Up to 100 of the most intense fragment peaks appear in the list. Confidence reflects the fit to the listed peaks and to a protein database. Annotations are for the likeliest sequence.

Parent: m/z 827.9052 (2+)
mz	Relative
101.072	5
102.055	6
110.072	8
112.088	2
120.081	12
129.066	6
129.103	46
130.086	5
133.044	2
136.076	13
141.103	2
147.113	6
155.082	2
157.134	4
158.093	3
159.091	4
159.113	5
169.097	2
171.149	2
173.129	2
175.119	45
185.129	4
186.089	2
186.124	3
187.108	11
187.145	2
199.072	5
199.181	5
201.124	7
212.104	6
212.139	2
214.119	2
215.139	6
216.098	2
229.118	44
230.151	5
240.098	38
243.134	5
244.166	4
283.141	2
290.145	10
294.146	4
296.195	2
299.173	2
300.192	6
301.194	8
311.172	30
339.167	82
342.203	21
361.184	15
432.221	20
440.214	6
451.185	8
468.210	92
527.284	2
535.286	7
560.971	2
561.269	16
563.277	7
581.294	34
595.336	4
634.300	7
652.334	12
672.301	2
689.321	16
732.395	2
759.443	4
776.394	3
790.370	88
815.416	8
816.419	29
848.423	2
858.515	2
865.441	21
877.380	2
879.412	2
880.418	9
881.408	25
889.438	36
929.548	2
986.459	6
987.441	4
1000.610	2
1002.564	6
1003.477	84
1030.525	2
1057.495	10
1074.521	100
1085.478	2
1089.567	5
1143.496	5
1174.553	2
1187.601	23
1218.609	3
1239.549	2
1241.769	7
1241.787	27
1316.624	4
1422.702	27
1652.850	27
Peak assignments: {"y1 +R": 175.12, "y2 +D": 290.15, "y3 +A": 361.18, "y4 +A": 432.22, "y5 +E": 561.27, "y6 +Q": 689.32, "y7 +T": 790.37, "y8 +V": 889.44, "y9 +N": 1003.48, "y10 +A": 1074.52, "y11 +L": 1187.60, "b2 +(pyro)-QQ": 240.10, "b3 +V": 339.17, "b4 +E": 468.21, "b5 +L": 581.29, "b6 +A": 652.33, "b8 +NV": 865.44, "y1-NH3": 158.09, "y6-NH3": 672.30, "y9-NH3": 986.46, "y10-NH3": 1057.50, "b4-NH3": 451.19, "b5-H2O": 563.28, "b8-NH3": 848.42, "a2": 212.10, "a3": 311.17, "a4": 440.21, "int. LA-CO": 157.13, "int. VT-CO": 173.13, "int. LA": 185.13, "int. AN": 186.09, "int. NV-CO": 186.12, "int. VT": 201.12, "int. NV": 214.12, "int. EL-CO": 215.14, "int. VE": 229.12, "int. EL": 243.13, "int. LAN": 299.17, "int. VEL": 342.20, "imm(Q)": 101.07, "imm(E)": 102.06, "imm(R-NH3)": 112.09}
Hits: {"(pyro)-QQVELANVTQEAADR": 0.99}
Mods: cyclisation to pyroglutamate on the N-terminus
Elemental formula: C68H111N21O27
Theoretical neutral mass: 1653.7958 Da
Explained intensity: 70%
Cleavages seen: 13 of 14
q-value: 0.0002
From protein: Uncharacterized protein (Tb10.70.6570, Q38C95)
Organism: Trypanosoma brucei
Stretches of unproven order: Q1-Q2

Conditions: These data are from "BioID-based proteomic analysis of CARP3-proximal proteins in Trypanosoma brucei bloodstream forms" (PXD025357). The sample was sourced from Trypanosoma brucei. Recorded for this sample: material: cells; time: bloodstream form. Peptides were produced with trypsin as the protease. The mass spectrometer used for acquisition was Q Exactive. Charge deconvolution was applied to those fragments whose charge was readable.